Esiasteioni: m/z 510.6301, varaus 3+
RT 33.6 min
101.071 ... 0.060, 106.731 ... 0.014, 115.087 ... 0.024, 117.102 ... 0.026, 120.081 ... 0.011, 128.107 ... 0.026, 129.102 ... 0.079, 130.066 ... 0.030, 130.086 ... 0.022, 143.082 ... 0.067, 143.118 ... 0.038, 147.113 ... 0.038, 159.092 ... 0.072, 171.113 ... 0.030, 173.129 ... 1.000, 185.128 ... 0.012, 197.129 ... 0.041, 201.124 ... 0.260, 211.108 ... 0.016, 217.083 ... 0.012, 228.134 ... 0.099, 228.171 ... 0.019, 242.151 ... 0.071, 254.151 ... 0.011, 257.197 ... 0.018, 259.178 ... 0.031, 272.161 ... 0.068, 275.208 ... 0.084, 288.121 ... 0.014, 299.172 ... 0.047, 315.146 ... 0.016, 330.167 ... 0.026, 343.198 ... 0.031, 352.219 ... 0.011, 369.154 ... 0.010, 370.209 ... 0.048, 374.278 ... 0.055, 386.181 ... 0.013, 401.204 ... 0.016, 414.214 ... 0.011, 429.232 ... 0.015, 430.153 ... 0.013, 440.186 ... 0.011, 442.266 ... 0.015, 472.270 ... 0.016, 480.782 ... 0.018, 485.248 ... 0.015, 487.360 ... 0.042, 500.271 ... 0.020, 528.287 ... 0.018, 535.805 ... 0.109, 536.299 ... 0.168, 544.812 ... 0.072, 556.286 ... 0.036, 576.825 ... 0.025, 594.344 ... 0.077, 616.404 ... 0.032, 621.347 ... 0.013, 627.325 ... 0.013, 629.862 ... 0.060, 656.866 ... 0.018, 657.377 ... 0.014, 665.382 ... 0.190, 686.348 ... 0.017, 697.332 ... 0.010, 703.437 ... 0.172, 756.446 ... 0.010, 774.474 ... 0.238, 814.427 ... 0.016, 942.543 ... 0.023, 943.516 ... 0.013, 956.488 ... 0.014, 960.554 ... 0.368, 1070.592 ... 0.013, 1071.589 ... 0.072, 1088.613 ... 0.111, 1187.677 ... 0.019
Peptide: SLAAVQWASEIVKK 0.99
Calculated mass: 1528.8613 Da; Mass error: +4.7 ppm; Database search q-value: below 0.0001; Protein's organism: Methanococcus maripaludis; Precursor neutral mass: 1528.868 Da
Ion assignments: immonium Q = 101.071 | internal-AA-CO = 115.087 | y_1-H2O = 129.102 | y_1-NH3 = 130.086 | internal-AA = 143.082 | internal-AV-CO = 143.118 | y_1 = 147.113 | immonium W = 159.092 | internal-AV = 171.113 | a_2 = 173.129 | internal-LA = 185.128 | b_2 = 201.124 | internal-SE = 217.083 | internal-VQ = 228.134 | internal-VK = 228.171 | internal-AAV = 242.151 | b_3-H2O = 254.151 | y_2-H2O = 257.197 | b_3 = 272.161 | y_2 = 275.208 | internal-ASE = 288.121 | internal-AVQ = 299.172 | internal-QW = 315.146 | internal-SEI = 330.167 | b_4 = 343.198 | y_6^2 = 352.219 | internal-AAVQ = 370.209 | y_3 = 374.278 | internal-QWA = 386.181 | internal-ASEI = 401.204 | internal-VQW = 414.214 | internal-SEIV = 429.232 | b_5 = 442.266 | y_8-NH3^2 = 472.270 | y_8^2 = 480.782 | internal-AVQW = 485.248 | y_4 = 487.360 | y_9-H2O^2 = 535.805 | y_9-NH3^2 = 536.299 | y_9^2 = 544.812 | y_10^2 = 594.344 | y_5 = 616.404 | y_11-NH3^2 = 621.347 | y_11^2 = 629.862 | y_12-NH3^2 = 656.866 | y_12^2 = 665.382 | y_6 = 703.437 | y_7 = 774.474 | y_8-H2O = 942.543 | y_8 = 960.554 | y_9-H2O = 1070.592 | y_9-NH3 = 1071.589 | y_9 = 1088.613 | y_10 = 1187.677

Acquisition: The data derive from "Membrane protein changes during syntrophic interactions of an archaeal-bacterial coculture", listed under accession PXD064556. Organisms in this study: Nitratidesulfovibrio vulgaris str. Hildenborough and Methanococcus maripaludis S2. Experimental condition: treatment: monoculture; material: whole cells; medium: CCMA medium, anaerobic, 37 °C; time: stationary phase. enzyme=trypsin. The spectra come from Orbitrap Exploris 480, and fragmentation was by HCD.